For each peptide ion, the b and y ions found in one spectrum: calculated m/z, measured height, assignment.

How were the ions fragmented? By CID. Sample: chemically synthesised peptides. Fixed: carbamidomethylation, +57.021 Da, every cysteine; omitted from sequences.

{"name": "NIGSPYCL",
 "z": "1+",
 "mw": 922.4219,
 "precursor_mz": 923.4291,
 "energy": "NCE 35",
 "ions": [[292.133,9,"y2"],[455.196,3,"y3"],[552.249,100,"y4"],[632.304,8,"b6"],[639.281,13,"y5"],[696.302,29,"y6"],[792.334,12,"b7"],[809.386,9,"y7"]]}

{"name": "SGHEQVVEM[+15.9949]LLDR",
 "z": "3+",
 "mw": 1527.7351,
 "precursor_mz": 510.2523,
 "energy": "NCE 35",
 "ions": [[175.119,12,"y1"],[258.661,9,"y4 2+"],[282.120,2,"b3"],[290.146,47,"y2"],[319.648,11,"b6 2+"],[332.178,24,"y5 2+"],[369.182,42,"b7 2+"],[396.700,37,"y6 2+"],[403.230,100,"y3"],[411.162,6,"b4"],[433.704,32,"b8 2+"],[446.234,39,"y7 2+"],[495.768,5,"y8 2+"],[516.314,22,"y4"],[539.221,9,"b5"],[559.797,1,"y9 2+"],[563.763,76,"b10 2+"],[620.306,33,"b11 2+"],[638.289,63,"b6"],[663.349,50,"y5"],[677.819,16,"b12 2+"],[721.359,2,"y12 2+"],[737.358,45,"b7"],[792.392,76,"y6"],[866.400,12,"b8"],[891.460,9,"y7"],[1013.436,6,"b9"],[1126.520,1,"b10"]]}

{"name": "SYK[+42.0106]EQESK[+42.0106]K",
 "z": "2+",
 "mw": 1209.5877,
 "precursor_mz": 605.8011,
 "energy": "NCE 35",
 "ions": [[251.103,5,"b2"],[317.218,6,"y2"],[404.250,23,"y3"],[421.208,31,"b3"],[480.753,100,"y7 2+"],[532.748,3,"b8 2+"],[533.293,20,"y4"],[550.251,12,"b4"],[562.285,6,"y8 2+"],[661.352,29,"y5"],[678.309,5,"b5"],[790.394,68,"y6"],[807.352,11,"b6"],[894.384,3,"b7"],[960.500,36,"y7"],[1064.490,12,"b8"]]}